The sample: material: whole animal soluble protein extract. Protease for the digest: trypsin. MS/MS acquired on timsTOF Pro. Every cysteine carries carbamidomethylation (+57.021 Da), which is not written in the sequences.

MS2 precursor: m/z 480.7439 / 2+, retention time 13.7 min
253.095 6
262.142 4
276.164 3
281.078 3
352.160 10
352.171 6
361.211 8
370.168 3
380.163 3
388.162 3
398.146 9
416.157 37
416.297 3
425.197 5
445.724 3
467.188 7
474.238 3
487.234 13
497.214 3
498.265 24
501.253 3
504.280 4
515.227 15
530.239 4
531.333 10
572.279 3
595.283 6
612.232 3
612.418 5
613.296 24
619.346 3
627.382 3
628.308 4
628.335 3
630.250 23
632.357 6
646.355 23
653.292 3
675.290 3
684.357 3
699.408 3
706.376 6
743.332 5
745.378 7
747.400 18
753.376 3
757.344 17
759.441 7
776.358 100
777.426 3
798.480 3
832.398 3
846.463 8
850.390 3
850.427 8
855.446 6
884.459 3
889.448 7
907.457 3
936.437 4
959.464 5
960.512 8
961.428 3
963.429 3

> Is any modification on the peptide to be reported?
No reportable modification.

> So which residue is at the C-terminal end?
It is lysine (K).

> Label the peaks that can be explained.
262.14  y(2)
361.21  y(3)
498.27  y(4)
613.30  y(5)
776.36  y(6)
889.45  y(7)
595.28  y(5)-H2O
380.16  y(6)-NH3++
352.16  DHV internal
416.16  YDH internal
467.19  DHVD internal
515.23  YDHV internal

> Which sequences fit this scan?
AIYDHVDK - secure, 99%

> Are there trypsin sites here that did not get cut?
It has none.